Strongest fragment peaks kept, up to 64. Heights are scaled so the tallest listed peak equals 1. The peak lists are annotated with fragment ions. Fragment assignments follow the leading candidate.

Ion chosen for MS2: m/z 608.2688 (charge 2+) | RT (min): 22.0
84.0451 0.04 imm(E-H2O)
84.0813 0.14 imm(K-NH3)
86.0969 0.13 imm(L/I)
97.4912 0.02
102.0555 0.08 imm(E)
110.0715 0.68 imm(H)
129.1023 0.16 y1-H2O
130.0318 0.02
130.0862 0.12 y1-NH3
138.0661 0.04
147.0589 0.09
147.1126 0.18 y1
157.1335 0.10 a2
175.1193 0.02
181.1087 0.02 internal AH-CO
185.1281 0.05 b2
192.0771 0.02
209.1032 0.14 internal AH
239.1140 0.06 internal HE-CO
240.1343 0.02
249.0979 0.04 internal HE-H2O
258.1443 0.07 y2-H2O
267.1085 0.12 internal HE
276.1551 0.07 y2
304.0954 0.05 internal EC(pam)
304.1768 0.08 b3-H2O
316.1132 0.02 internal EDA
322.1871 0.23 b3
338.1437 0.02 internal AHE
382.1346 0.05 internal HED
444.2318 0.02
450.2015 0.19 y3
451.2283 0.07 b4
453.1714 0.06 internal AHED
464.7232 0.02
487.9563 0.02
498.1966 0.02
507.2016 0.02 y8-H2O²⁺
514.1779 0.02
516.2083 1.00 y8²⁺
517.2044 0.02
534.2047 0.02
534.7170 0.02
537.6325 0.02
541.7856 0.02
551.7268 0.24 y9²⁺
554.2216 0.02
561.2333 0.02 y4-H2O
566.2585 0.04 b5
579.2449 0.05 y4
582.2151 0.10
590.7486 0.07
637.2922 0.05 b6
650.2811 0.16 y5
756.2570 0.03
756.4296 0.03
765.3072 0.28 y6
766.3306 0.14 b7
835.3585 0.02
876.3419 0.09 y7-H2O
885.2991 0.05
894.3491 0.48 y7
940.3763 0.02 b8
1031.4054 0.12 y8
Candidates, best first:
1. LAHEDAEC(pam)EK - highly likely, 90%
PTMs: propionamide on C8; Theoretical neutral mass: 1214.5238 Da; Mass error: -0.6 ppm; Intensity explained: 88%; Cleavages seen: 9 of 9; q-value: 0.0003; Organism: Mus musculus; Precursor neutral mass: 1214.523 Da; Residues the ladder does not order: none

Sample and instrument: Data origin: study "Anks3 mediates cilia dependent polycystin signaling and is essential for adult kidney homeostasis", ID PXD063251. The sample under study is from Mus musculus. The study asks how Anks3 mediates cilia-dependent polycystin signaling in the kidney. Anks3 was immunoprecipitated from primary kidney cell cultures of an inducible Pkd1 conditional mouse line, with (Pkd1 knockout) or without (wild type) in vitro doxycycline induction, three mice each. The Anks3 interactors and phosphorylation changes were compared by label-free proteomics. The sample: strain: Pkd1 flox/flox; Pax8rtTA; TetOCre; material: primary kidney cell culture; extract: anti-Anks3 immunoprecipitate, 75 kDa gel band. enzyme=trypsin. Instrument = Q Exactive Plus.